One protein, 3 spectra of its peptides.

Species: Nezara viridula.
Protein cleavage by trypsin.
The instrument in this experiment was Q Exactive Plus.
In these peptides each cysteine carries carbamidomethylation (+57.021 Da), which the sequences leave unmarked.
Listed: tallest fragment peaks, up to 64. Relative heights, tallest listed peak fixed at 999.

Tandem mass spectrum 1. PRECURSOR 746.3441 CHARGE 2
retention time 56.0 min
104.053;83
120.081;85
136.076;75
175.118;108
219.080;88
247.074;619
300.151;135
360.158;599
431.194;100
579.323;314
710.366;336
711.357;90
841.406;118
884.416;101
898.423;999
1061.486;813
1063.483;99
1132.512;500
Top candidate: MDLAYGMMGSLFR
Match probability: 99%
Matched peaks:
898.423 → y8
1061.486 → y9
247.074 → b2
360.158 → b3
1132.512 → y10
710.366 → y6
579.323 → y5
841.406 → y7
175.118 → y1
431.194 → b4
219.080 → a2
120.081 → Imm-F
104.053 → Imm-M
136.076 → Imm-Y

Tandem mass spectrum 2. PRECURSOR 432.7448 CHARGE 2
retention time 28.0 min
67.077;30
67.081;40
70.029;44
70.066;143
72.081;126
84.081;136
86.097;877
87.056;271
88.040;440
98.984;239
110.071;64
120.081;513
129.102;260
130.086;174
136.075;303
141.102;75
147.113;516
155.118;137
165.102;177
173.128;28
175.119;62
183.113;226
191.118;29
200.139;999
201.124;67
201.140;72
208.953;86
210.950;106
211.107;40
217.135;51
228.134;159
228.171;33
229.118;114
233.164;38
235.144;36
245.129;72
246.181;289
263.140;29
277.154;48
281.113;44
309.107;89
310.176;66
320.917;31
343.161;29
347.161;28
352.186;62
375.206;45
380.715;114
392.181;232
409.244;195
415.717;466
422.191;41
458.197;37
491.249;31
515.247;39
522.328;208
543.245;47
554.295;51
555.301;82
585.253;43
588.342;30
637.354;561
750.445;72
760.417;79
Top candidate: NLDLYVK
Match probability: 99%
Matched peaks:
200.139 → a2
86.097 → Imm-L/I
637.354 → y5
147.113 → y1
88.040 → Imm-D
136.075 → Imm-Y
246.181 → y2
87.056 → a1
129.102 → y1-H2O
392.181 → int DLY
522.328 → y4
409.244 → y3
130.086 → y1-NH3
228.134 → b2
84.081 → Imm-K-NH3
72.081 → Imm-V
229.118 → int LD
750.445 → y6
201.140 → a2 M+1
201.124 → int LD-CO
310.176 → y5-H2O^2
277.154 → int LY
211.107 → b2-NH3
235.144 → int YV-CO
228.171 → y2-H2O
491.249 → int DLYV
263.140 → int YV
343.161 → b3

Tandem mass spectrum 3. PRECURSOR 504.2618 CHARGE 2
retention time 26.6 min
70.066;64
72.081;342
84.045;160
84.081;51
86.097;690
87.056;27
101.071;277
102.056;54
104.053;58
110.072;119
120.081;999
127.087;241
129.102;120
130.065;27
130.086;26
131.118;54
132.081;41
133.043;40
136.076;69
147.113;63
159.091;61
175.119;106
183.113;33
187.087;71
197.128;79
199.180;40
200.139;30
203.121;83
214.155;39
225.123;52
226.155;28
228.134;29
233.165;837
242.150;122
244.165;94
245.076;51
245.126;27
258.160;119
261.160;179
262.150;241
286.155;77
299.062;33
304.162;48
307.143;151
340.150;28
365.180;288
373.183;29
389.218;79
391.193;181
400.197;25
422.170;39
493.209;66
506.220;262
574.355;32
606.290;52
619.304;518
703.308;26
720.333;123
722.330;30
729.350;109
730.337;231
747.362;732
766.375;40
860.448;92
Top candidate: FLQLDESR
Match probability: 99%
Matched peaks:
120.081 → Imm-F
233.165 → a2
747.362 → y6
86.097 → Imm-L/I
619.304 → y5
365.180 → y6-H2O^2
101.071 → Imm-Q
506.220 → y4
262.150 → y2
730.337 → y6-NH3
391.193 → y3
261.160 → b2
84.045 → Imm-E-H2O
242.150 → int LQ
729.350 → b6-NH3
175.119 → y1
860.448 → y7
389.218 → b3
102.056 → Imm-E
245.076 → int DE
214.155 → int LQ-CO
373.183 → y3-H2O
245.126 → y2-NH3

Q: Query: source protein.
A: Cytosolic purine 5'-nucleotidase (NEZAVI_LOCUS1839, A0A9P0GYC1).

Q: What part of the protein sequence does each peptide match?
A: FLQLDESR (89-96), NLDLYVK (168-174), MDLAYGMMGSLFR (378-390).

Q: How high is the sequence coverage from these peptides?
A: Of 522 residues, they cover 28 (5%).